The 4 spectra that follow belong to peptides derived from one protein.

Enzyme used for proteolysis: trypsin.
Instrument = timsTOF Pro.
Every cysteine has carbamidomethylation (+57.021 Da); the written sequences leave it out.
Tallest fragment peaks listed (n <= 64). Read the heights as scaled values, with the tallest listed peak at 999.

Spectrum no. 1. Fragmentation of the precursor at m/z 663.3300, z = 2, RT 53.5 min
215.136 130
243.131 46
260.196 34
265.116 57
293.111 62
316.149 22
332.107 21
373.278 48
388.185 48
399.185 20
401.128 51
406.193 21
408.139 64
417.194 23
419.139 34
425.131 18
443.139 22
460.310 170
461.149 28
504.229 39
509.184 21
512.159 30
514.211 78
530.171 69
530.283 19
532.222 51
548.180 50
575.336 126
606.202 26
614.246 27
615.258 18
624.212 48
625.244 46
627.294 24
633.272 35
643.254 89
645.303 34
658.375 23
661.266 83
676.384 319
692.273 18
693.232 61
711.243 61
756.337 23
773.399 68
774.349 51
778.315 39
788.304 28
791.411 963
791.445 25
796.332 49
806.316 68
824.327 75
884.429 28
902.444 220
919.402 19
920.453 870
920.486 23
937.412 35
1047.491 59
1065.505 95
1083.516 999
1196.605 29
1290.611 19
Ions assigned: y2+ = 260.196, y3+ = 373.278, y4+ = 460.310, y5+ = 575.336, y6+ = 676.384, y7+ = 791.411, y8+ = 920.453, y9+ = 1083.516, y10+ = 1196.605, b2+ = 243.131, b3+ = 406.193, y6-H2O+ = 658.375, y7-H2O+ = 773.399, y8-H2O+ = 902.444, y9-H2O+ = 1065.505, b3-H2O+ = 388.185, a2+ = 215.136, int YE-CO = 265.116, int YE = 293.111, int DSL = 316.149, int DTD = 332.107, int YED = 408.139, int TDSL = 417.194, int DTDS = 419.139, int EDTD = 461.149, int YEDT = 509.184
Proposed peptide: EIYEDTDSLLK
Match confidence: very high

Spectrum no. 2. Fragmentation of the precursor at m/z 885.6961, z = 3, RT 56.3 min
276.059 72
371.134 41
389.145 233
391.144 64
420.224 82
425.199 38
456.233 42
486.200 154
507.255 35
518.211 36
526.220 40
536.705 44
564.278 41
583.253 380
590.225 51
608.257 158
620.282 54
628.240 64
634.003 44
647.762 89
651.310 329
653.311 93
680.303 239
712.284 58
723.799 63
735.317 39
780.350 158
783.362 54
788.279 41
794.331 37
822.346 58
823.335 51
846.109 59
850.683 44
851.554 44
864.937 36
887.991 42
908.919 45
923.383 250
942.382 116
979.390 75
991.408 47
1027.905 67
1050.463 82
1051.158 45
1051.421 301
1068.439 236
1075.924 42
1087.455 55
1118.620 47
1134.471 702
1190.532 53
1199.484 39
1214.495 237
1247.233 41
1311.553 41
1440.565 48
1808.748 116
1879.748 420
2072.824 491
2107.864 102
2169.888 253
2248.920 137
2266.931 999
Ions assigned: y3+ = 420.224, y4+ = 507.255, y5+ = 564.278, y6+ = 651.310, y7+ = 780.350, y9+ = 1068.439, y10++ = 608.257, y18+ = 2072.824, y19+ = 2169.888, y20+ = 2266.931, b2+ = 276.059, b3+ = 389.145, b4+ = 486.200, b5+ = 583.253, b6+ = 680.303, b13+ = 1440.565, y9-NH3+ = 1051.421, y17-H2O++ = 979.390, y18-H2O++ = 1027.905, y20-H2O+ = 2248.920, b3-H2O+ = 371.134, int PPPPAC = 620.282, int PPACSD = 628.240
Proposed peptide: CDLPPPPACSDTEFQCESGSCIK
Match confidence: very high

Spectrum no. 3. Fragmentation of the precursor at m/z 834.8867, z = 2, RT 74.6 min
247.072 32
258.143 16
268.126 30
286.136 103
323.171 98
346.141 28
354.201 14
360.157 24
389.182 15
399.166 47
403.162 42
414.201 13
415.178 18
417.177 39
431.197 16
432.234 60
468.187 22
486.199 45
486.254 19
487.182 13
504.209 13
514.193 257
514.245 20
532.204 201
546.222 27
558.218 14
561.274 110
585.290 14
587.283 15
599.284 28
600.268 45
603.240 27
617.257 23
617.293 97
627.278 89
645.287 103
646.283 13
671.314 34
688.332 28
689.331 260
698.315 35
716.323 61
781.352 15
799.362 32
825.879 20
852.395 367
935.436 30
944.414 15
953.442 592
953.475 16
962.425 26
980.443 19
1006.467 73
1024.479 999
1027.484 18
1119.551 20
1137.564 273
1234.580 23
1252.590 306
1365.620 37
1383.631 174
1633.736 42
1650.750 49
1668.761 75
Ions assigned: y3+ = 432.234, y4+ = 561.274, y5+ = 689.331, y6+ = 852.395, y7+ = 953.442, y8+ = 1024.479, y9+ = 1137.564, y10+ = 1252.590, y11+ = 1383.631, b3+ = 286.136, b4+ = 417.177, b5+ = 532.204, b6+ = 645.287, b7+ = 716.323, y7-H2O+ = 935.436, y8-H2O+ = 1006.467, y9-H2O+ = 1119.551, y10-H2O+ = 1234.580, y11-H2O+ = 1365.620, b3-H2O+ = 268.126, b4-H2O+ = 399.166, b5-H2O+ = 514.193, b6-H2O+ = 627.278, b7-H2O+ = 698.315, b8-H2O+ = 799.362, b9-H2O+ = 962.425, a3+ = 258.143, a4+ = 389.182, a5+ = 504.209, a6+ = 617.293, a7+ = 688.332, precursor-H2O++ = 825.879, precursor+ = 1668.761, int MD = 247.072, int VMD = 346.141, int MDI = 360.157, int GVMD = 403.162, int MDIA = 431.197
Proposed peptide: EGVMDIATYQEWAR
Match confidence: very high

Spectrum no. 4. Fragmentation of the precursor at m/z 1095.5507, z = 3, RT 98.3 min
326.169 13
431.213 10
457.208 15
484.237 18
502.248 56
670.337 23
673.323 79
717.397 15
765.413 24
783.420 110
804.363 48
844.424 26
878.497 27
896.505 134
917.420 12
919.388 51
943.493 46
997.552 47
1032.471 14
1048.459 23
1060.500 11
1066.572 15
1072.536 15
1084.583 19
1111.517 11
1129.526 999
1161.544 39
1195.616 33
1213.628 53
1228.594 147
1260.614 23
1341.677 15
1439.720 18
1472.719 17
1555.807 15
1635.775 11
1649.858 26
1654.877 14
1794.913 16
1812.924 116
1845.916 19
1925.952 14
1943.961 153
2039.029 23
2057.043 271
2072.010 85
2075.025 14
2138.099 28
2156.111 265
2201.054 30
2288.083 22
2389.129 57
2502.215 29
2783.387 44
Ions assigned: y6+ = 673.323, y7+ = 804.363, y8+ = 919.388, y9+ = 1032.471, y10+ = 1129.526, y11+ = 1228.594, y12+ = 1341.677, y13+ = 1472.719, y14+ = 1635.775, y16+ = 1845.916, y18+ = 2072.010, y19+ = 2201.054, y20+ = 2288.083, y21+ = 2389.129, y22+ = 2502.215, y25+ = 2783.387, b4+ = 431.213, b5+ = 502.248, b7+ = 670.337, b8+ = 783.420, b9+ = 896.505, b10+ = 997.552, b11+ = 1084.583, b12+ = 1213.628, b14+ = 1439.720, b16+ = 1649.858, b17+ = 1812.924, b18+ = 1943.961, b19+ = 2057.043, b20+ = 2156.111, y10-H2O+ = 1111.517, b5-H2O+ = 484.237, b8-H2O+ = 765.413, b9-H2O+ = 878.497, b11-H2O+ = 1066.572, b12-H2O+ = 1195.616, b17-H2O+ = 1794.913, b18-H2O+ = 1925.952, b19-H2O+ = 2039.029, b20-H2O+ = 2138.099, int PLD = 326.169, int PLDM = 457.208, int PIYMLV = 717.397
Proposed peptide: SITEAPALLTSEPEPIYMLVPLDMPDANTR
Match confidence: very high

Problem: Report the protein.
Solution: Complement component C9 (c9, A0A8C9X220, Sander lucioperca).

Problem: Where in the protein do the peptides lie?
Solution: CDLPPPPACSDTEFQCESGSCIK (88-110), EIYEDTDSLLK (209-219), EGVMDIATYQEWAR (471-484), SITEAPALLTSEPEPIYMLVPLDMPDANTR (485-514).

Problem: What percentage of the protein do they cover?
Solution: That is 78 of 626 residues, so 12%.